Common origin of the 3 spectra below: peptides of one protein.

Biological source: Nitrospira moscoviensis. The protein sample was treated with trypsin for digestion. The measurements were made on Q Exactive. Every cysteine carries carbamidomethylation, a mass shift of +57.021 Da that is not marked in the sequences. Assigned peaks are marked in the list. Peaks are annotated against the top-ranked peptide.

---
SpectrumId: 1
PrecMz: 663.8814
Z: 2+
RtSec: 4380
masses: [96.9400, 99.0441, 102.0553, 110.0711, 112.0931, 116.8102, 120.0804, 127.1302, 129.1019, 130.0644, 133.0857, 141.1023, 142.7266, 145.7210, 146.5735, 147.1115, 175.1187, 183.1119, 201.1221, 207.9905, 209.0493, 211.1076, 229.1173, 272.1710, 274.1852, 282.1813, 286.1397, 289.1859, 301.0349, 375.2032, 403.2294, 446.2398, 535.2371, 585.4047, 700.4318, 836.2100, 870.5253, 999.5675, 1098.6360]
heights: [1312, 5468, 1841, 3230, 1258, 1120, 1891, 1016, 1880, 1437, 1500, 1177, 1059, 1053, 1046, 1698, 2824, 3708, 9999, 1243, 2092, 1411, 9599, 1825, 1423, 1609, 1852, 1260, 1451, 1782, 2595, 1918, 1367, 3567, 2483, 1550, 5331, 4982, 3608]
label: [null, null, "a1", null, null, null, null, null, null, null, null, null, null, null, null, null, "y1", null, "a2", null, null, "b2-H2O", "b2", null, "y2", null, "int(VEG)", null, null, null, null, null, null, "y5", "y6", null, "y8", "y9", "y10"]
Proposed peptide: EVVEGIDVLVVR (almost certain)

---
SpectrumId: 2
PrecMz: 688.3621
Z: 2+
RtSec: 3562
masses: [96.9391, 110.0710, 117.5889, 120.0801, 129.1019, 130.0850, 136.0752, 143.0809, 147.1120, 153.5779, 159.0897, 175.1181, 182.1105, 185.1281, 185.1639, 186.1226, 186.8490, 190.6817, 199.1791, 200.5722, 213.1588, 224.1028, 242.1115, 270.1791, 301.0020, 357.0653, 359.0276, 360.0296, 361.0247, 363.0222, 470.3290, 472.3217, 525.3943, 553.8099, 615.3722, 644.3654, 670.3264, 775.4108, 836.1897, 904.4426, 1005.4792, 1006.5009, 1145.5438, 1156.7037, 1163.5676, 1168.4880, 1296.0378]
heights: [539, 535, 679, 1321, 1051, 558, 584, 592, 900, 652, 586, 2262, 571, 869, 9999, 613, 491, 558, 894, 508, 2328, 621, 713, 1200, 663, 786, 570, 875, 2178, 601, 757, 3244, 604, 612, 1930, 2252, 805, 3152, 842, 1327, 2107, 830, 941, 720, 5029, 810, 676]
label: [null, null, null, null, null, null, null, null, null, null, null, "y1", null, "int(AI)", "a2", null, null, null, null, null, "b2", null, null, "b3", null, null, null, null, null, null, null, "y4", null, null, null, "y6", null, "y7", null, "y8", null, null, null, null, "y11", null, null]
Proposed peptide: IVGTTEMGDAILR (almost certain)

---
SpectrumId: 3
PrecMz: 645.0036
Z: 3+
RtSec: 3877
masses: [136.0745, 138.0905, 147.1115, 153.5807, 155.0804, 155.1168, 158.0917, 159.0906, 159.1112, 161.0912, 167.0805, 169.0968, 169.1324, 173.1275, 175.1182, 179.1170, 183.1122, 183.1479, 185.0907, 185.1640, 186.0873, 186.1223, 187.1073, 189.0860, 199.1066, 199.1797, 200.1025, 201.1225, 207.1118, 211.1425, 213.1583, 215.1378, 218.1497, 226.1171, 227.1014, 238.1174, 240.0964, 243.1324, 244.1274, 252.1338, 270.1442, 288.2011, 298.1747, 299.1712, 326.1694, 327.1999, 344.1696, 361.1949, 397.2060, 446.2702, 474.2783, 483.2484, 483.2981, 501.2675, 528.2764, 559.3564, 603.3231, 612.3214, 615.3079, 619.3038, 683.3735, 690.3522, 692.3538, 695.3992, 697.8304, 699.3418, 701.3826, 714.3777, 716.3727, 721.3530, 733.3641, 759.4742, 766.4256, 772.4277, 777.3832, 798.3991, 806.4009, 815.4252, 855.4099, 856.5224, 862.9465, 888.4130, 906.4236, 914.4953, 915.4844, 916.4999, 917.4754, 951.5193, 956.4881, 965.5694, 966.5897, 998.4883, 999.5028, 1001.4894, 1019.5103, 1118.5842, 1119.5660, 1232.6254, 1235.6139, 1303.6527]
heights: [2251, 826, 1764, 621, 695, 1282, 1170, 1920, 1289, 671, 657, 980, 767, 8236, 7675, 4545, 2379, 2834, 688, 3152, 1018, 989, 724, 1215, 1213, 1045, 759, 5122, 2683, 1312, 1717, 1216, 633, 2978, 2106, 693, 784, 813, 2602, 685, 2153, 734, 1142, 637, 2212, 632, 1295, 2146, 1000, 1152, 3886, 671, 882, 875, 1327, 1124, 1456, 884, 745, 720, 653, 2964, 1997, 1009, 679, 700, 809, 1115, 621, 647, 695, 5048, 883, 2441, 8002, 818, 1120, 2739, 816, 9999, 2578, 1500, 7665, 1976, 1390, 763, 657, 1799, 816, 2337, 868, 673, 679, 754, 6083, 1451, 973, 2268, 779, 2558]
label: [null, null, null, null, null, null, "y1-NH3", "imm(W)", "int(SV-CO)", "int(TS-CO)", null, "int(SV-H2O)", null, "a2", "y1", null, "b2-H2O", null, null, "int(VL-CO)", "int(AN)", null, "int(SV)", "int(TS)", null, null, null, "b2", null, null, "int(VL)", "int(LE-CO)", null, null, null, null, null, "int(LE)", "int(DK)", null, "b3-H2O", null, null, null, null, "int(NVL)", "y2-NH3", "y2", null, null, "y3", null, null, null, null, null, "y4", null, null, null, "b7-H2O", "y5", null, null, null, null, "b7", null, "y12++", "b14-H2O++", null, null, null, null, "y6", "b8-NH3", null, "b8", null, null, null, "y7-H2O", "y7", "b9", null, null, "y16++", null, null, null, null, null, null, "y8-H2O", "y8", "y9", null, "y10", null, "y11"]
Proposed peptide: VTSVDKANVLESSELWR (almost certain)

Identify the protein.
3-isopropylmalate dehydrogenase (leuB, A0A0K2G8M7).

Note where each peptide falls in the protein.
EVVEGIDVLVVR (123-134), VTSVDKANVLESSELWR (187-203), IVGTTEMGDAILR (342-354).

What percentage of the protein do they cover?
42/357 residues (12%).